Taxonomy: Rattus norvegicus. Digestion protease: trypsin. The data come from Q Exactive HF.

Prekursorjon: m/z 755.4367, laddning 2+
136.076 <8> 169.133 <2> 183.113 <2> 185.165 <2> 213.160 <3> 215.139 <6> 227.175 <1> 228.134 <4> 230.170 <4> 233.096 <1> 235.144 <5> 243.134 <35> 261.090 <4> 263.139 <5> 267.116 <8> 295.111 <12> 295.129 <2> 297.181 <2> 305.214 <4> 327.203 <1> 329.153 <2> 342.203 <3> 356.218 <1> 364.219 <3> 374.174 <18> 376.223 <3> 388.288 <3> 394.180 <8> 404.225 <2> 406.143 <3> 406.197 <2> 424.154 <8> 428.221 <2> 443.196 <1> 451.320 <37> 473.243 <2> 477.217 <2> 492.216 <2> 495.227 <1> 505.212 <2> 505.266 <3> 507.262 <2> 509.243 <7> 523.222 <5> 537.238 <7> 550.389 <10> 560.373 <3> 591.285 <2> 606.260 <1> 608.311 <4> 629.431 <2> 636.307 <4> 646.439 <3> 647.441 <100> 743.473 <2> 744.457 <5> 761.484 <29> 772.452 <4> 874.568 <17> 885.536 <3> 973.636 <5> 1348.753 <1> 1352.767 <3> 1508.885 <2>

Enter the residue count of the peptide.
A total of 10 residues.

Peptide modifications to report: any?
Yes; a TMTpro tag on K10.

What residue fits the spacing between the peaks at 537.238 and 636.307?
A residue mass of 99.068, that of valine (V), matches the observed gap of 99.069.

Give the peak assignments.
136.08 immonium Y
185.17 internal VL-CO
213.16 internal VL
215.14 a2
228.13 internal LN
233.10 internal EM-CO
235.14 internal YV-CO
243.13 b2
261.09 internal EM
263.14 internal YV
267.12 internal MY-CO
295.11 internal MY
305.21 intact tag
327.20 internal VLN
374.17 b3
376.22 internal YVL
394.18 internal MYV
406.14 internal EMY-H2O
424.15 internal EMY
451.32 y1
507.26 internal MYVL
509.24 a4
523.22 internal EMYV
537.24 b4
550.39 y2
608.31 a5
629.43 y3-H2O
636.31 b5
647.44 y3
743.47 y4-H2O
744.46 y4-NH3
761.48 y4
874.57 y5
973.64 y6

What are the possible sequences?
1. LEMYVLNPVK[TMTpro] 0.99